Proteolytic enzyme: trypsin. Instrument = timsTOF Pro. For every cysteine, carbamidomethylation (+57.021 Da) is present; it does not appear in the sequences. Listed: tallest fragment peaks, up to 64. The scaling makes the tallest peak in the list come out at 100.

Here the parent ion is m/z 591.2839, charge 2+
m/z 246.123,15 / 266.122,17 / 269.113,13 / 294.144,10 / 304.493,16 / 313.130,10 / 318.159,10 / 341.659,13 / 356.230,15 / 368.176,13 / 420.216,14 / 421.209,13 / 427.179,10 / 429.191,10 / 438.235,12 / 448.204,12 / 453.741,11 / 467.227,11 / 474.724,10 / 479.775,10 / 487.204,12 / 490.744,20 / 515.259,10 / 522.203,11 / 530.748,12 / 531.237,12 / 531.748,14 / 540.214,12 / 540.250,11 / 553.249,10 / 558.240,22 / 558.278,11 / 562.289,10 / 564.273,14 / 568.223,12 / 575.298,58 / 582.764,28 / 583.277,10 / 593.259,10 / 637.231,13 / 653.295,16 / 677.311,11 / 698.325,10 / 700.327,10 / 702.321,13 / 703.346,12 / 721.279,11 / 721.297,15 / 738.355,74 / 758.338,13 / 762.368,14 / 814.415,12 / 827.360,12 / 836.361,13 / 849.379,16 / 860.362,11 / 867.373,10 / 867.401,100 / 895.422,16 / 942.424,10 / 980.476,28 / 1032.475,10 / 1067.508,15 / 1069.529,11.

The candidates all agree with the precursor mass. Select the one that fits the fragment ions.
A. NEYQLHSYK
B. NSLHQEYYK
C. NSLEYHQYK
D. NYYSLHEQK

NSLEYHQYK, option C. b and y ions with a match: 1 for A, 4 for B, 7 for C and 1 for D.

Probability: 0.99
Matched peaks:
y3-NH3+ 421.21
b4-NH3+ 427.18
y3+ 438.24
y7++ 490.74
y4-NH3+ 558.28
y4+ 575.30
prec-NH3++ 582.76
y5+ 738.36
y6-H2O+ 849.38
y6+ 867.40
y7+ 980.48
y8+ 1067.51